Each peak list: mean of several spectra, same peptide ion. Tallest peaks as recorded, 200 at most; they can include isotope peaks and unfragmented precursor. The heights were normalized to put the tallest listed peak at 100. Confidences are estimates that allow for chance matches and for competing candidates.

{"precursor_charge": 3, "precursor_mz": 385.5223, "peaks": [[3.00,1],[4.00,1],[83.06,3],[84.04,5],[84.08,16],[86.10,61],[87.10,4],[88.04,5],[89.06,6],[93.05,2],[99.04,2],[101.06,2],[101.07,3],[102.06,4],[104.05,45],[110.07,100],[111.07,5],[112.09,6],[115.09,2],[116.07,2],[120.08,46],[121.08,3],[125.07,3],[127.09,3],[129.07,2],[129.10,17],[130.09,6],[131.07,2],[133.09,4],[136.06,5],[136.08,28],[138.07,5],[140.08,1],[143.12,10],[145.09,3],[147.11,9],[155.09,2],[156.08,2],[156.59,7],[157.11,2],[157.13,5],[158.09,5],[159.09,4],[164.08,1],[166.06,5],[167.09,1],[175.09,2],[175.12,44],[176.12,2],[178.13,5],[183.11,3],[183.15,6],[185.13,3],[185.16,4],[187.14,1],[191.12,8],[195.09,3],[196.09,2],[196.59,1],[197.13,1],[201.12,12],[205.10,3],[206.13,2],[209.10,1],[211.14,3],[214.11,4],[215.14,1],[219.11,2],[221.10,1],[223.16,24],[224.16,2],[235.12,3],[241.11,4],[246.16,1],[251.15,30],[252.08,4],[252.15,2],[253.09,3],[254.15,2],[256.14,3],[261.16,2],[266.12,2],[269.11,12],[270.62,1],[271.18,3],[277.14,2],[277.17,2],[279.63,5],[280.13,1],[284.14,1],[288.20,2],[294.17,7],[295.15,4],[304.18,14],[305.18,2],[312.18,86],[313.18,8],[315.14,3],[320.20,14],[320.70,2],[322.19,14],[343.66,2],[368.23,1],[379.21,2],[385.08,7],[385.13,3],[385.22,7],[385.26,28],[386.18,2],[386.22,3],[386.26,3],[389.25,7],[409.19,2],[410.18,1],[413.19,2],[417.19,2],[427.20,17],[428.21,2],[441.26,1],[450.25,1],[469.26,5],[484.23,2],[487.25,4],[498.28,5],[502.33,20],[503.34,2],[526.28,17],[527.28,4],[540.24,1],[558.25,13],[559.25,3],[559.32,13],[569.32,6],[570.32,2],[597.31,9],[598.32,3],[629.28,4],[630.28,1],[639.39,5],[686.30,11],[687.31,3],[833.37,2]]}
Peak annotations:
| m/z | ion |
|---|---|
| 175.12 | y1 +R |
| 312.18 | y2 +H |
| 156.59 | y2^2 |
| 427.20 | y3 +D |
| 214.11 | y3^2 |
| 558.25 | y4 +M |
| 279.63 | y4^2 |
| 629.28 | y5 +A |
| 315.14 | y5^2 |
| 686.30 | y6 +G |
| 343.66 | y6^2 |
| 833.37 | y7 +F |
| 417.19 | y7^2 |
| 251.15 | b2 +HL |
| 322.19 | b3 +A |
| 469.26 | b4 +F |
| 526.28 | b5 +G |
| 597.31 | b6 +A |
| 157.11 | y1-18 |
| 158.09 | y1-17 |
| 294.17 | y2-18 |
| 295.15 | y2-17 |
| 409.19 | y3-18 |
| 410.18 | y3-17 |
| 540.24 | y4-18 |
| 270.62 | y4-18^2 |
| 304.18 | b3-18 |
| 413.19 | b8-18^2 |
| 223.16 | a2 |
| 441.26 | a4 |
| 498.28 | a5 |
| 569.32 | a6 |
| 101.07 | int GA-28 |
| 129.07 | int GA |
| 157.13 | int LA-28 |
| 185.13 | int LA |
| 191.12 | int AF-28 |
| 205.10 | int FG |
| 219.11 | int AF |
| 253.09 | int DH |
| 86.10 | imm L/I |
| 88.04 | imm D |
| 104.05 | imm M |
| 110.07 | imm H |
| 112.09 | imm R-17 |
| 120.08 | imm F |
| 87.10 | imm L/I 13C |
| 111.07 | imm H 13C |
| 121.08 | imm F 13C |
| 176.12 | y1 13C |
| 224.16 | a2 13C |
| 252.15 | b2 13C |
| 280.13 | y4^2 13C |
| 305.18 | b3-18 13C |
| 313.18 | y2 13C |
| 428.21 | y3 13C |
| 527.28 | b5 13C |
| 559.25 | y4 13C |
| 570.32 | a6 13C |
| 598.32 | b6 13C |
| 630.28 | y5 13C |
| 687.31 | y6 13C |
Top hit: HLAFGAMDHR - 99%
Mods: none; Molecular formula: C50H75N17O13S; Calculated monoisotopic mass: 1153.5451 Da; Cleavages seen: 8 of 9; From protein: AsmA family protein YicH (yicH, P31433); Residues: 46-55; Order not fixed by the main ion series: H1-L2

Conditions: The sample derives from Escherichia coli. Fragmented by HCD.